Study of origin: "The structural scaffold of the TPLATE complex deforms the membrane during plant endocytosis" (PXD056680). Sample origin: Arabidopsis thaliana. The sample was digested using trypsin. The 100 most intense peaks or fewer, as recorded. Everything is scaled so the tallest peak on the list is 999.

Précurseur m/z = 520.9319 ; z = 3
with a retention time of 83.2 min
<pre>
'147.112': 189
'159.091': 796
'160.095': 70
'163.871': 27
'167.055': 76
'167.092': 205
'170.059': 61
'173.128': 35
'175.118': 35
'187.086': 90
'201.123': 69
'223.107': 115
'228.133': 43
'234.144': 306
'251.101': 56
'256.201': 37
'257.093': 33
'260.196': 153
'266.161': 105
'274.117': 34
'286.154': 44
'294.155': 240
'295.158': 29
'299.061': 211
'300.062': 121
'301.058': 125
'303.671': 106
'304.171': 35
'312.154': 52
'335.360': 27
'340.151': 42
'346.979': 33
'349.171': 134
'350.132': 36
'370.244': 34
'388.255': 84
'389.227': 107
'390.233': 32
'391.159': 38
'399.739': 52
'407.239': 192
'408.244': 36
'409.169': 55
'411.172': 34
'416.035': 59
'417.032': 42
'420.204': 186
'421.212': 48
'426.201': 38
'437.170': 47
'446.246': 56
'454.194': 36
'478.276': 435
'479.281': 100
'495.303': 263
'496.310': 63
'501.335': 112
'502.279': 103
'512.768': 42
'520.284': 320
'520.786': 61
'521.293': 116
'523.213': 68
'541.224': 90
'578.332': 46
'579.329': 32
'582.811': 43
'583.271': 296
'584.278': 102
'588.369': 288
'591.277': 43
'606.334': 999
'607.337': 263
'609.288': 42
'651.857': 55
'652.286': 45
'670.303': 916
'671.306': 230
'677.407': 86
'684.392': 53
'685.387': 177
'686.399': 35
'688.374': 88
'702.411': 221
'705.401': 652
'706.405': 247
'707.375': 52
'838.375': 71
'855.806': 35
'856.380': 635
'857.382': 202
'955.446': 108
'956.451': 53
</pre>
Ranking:
  (+57.02)-HVLAQVWSYADSK 0.40
  H(+57.02)VLAQVWSYADSK 0.35
Fragment annotation, taking the likeliest candidate: {"147.112": "y(1)", "159.091": "imm(W)", "160.095": "imm(W) isotope", "167.092": "a(1)", "223.107": "internal-SY-CO", "228.133": "internal-QV", "234.144": "y(2)", "251.101": "internal-SY", "266.161": "a(2)", "274.117": "internal-WS", "286.154": "internal-VW", "294.155": "b(2)", "295.158": "b(2) isotope", "303.671": "b(5)^2", "304.171": "b(5)^2 isotope", "349.171": "y(3)", "350.132": "internal-YAD", "389.227": "b(3)-H2O", "390.233": "b(3)-H2O isotope", "407.239": "b(3)", "408.244": "b(3) isotope", "420.204": "y(4)", "421.212": "y(4) isotope", "446.246": "b(7)^2", "478.276": "b(4)", "479.281": "b(4) isotope", "583.271": "y(5)", "584.278": "y(5) isotope", "606.334": "b(5)", "607.337": "b(5) isotope", "652.286": "y(6)-H2O", "670.303": "y(6)", "671.306": "y(6) isotope", "677.407": "a(6)", "688.374": "b(6)-NH3", "705.401": "b(6)", "706.405": "b(6) isotope", "838.375": "y(7)-H2O", "856.380": "y(7)", "857.382": "y(7) isotope", "955.446": "y(8)", "956.451": "y(8) isotope"}